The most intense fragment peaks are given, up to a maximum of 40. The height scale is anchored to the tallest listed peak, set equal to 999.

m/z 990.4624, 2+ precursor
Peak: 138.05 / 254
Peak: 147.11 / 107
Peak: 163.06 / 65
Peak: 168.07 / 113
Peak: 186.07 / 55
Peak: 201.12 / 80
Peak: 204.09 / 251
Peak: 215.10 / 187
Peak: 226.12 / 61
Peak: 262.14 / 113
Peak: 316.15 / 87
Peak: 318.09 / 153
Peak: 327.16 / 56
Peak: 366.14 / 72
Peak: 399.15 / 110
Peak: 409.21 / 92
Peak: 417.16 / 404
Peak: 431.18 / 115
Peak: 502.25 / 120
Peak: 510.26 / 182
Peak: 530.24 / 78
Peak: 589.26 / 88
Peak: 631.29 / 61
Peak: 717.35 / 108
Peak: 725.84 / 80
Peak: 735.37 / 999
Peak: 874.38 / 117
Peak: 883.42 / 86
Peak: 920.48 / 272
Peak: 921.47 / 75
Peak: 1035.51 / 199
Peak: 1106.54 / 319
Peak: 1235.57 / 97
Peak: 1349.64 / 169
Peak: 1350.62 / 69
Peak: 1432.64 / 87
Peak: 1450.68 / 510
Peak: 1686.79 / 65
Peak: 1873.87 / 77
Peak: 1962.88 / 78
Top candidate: VDSDITNEADGKPQTFDK
Assignment confidence: very high, 99%
Formula: C83H130N22O34
Calculated mass: 1978.9120 Da
Precursor error: -0.9 ppm
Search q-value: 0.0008
Measured neutral mass: 1978.910 Da
Residues the ladder does not order: V1-D2, S3-D4, N7-E8, G11-K12, P13-Q14
Fragment annotation: y1 147.11 | b2 215.10 | int(PQ) 226.12 | y2 262.14 | int(SDI) 316.15 | int(DSD) 318.09 | int(PQT) 327.16 | b4-H2O 399.15 | y3 409.21 | b4 417.16 | int(DSDI) 431.18 | a5 502.25 | y4 510.26 | b5 530.24 | b6 631.29 | y6-H2O 717.35 | y13 2+ 725.84 | y6 735.37 | b8 874.38 | y16 2+ 883.42 | y8 920.48 | y9 1035.51 | y10 1106.54 | y12 1349.64 | y13 1450.68

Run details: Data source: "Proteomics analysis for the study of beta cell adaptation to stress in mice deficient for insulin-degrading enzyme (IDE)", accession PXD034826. organism=Mus musculus. The sample: strain: NOD; material: pancreatic islets. Digested with trypsin. Acquired on timsTOF. Charge deconvolution was applied to those fragments whose charge was readable.